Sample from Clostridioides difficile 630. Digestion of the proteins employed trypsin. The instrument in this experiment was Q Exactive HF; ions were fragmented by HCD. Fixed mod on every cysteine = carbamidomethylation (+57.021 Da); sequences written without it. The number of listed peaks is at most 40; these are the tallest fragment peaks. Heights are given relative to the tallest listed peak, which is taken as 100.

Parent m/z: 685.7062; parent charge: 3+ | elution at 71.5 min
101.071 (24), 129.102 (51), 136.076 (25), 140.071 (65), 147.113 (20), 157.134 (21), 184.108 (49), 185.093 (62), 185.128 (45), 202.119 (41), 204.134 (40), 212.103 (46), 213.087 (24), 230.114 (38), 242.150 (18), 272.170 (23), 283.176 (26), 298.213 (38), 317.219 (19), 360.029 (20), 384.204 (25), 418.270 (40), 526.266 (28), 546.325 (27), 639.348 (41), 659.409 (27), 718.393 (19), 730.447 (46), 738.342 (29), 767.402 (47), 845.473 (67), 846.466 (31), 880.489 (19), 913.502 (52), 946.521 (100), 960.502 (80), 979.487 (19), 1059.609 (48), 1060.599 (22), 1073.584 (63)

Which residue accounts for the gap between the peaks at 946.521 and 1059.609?
The match is leucine or isoleucine (L/I): gap 113.088, residue mass 113.084.

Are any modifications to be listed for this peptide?
No, none to report.

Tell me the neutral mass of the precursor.
Neutral mass = 3 × (m/z − 1.00728) = 2054.097 Da.

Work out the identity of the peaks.
101.071 → a1
129.102 → y1-H2O
147.113 → y1
157.134 → internal-AL-CO
185.128 → internal-AL
202.119 → a2
204.134 → y2
212.103 → b2-H2O
213.087 → b2-NH3
230.114 → b2
242.150 → internal-IQ
283.176 → internal-PGK
317.219 → y3
418.270 → y4
526.266 → internal-PGKGGE
546.325 → y5
659.409 → y6
730.447 → y7
738.342 → b8-NH3
845.473 → y8
913.502 → y18^2
946.521 → y9
979.487 → b10-NH3
1059.609 → y10

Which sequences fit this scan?
QTPGKGGEIQLTDALQTLGK (high, 99%)